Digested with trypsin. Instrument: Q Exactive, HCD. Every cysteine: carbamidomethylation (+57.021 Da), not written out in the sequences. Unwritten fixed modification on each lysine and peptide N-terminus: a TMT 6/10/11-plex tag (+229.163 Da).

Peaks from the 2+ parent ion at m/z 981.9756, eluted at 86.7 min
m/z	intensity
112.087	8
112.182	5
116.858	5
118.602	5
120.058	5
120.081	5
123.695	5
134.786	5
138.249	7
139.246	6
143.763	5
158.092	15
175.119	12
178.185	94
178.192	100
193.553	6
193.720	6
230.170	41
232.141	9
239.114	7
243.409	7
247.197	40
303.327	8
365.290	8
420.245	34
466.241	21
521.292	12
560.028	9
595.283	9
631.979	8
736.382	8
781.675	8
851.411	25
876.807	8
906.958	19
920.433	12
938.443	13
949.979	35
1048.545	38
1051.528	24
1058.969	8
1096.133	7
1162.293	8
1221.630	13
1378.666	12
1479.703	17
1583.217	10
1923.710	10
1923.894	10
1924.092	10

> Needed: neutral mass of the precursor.
A neutral mass of 1961.937 Da follows from (m/z − 1.00728) × 2.

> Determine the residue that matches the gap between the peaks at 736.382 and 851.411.
A residue mass of 115.027, that of aspartate (D), matches the observed gap of 115.029.

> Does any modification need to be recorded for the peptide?
The answer is yes: oxidation to kynurenine on W1 and oxidation on M10.

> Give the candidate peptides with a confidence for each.
W[Trp->Kynurenin]TSQDSLLGM[Oxidation]EFSGR
Est. probability: 90%

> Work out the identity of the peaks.
immonium R-NH3 (112.087); immonium F (120.081); y1-NH3 (158.092); y1 (175.119); whole tag (230.170); y2 (232.141); b1 (420.245); y4 (466.241); b2 (521.292); y5 (595.283); b4 (736.382); b5 (851.411); b6-H2O (920.433); b6 (938.443); precursor-CH4SO^2+ (949.979); y10-CH4SO (1048.545); b7 (1051.528); b9 (1221.630); y13-CH4SO (1378.666); b11-H2O (1479.703)

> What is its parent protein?
Fatty acid synthase (FASN, P49327), residues 1592 to 1606.

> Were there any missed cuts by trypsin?
Zero missed sites.